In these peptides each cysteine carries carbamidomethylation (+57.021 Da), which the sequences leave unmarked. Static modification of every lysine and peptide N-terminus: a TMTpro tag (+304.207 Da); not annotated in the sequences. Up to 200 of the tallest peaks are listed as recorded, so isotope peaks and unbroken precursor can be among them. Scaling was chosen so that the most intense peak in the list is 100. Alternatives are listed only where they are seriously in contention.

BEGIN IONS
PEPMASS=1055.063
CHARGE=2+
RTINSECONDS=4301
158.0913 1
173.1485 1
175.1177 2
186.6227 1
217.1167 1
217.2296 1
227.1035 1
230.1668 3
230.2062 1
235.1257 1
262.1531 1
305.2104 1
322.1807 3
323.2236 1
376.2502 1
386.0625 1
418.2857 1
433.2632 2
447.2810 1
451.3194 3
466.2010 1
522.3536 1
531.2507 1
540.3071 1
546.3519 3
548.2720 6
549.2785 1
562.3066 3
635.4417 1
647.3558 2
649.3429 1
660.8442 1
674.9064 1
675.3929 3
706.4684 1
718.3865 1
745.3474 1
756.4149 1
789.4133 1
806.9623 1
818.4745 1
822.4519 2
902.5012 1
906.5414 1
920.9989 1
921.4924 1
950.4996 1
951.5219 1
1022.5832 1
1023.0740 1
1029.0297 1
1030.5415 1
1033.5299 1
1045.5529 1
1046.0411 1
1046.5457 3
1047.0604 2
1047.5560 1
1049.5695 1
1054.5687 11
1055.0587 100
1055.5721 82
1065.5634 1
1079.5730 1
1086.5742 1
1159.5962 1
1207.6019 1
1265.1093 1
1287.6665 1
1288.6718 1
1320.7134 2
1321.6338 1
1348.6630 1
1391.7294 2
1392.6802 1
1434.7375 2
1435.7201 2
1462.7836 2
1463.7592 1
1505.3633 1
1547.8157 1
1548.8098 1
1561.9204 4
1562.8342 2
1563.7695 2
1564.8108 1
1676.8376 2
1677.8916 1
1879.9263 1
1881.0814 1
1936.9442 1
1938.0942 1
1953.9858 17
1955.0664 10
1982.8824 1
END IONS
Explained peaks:
175.1177: y1
322.1807: y2
548.2720: y4
647.3558: y5
718.3865: y6
789.4133: y7
902.5012: y8
1030.5415: y9
1159.5962: y10
1287.6665: y11
1434.7375: y12
1547.8157: y13
1676.8376: y14
433.2632: b1
562.3066: b2
675.3929: b3
822.4519: b4
1079.5730: b6
1207.6019: b7
1320.7134: b8
1391.7294: b9
1462.7836: b10
158.0913: y1-NH3
531.2507: y4-NH3
1046.0411: precursor-H2O++
1046.5457: precursor-NH3++
1055.0587: precursor++
305.2104: intact tag
549.2785: y4 isotope
1288.6718: y11 isotope
1548.8098: y13 isotope
Proposed peptide: QEIFQEQLAAVPEFR 0.99
Mods: only the fixed ones | Chemical formula: C90[13C]7H150N22[15N]2O28 | Explained intensity: 46% | Bonds covered: 13 of 14 | Protein: Coatomer subunit gamma-1 (COPG1, Q9Y678) | Residues: 610-624 | Protein's organism: Homo sapiens | Neutral mass: 2108.111 Da

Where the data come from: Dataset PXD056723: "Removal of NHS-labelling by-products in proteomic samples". Species listed for the study: Homo sapiens and Bos taurus. Conditions of this sample: strain: Expi293; material: cell line tryptic peptides; treatment: Tris quench. The digest was prepared with trypsin. Recorded with HCD fragmentation (instrument: Orbitrap Ascend).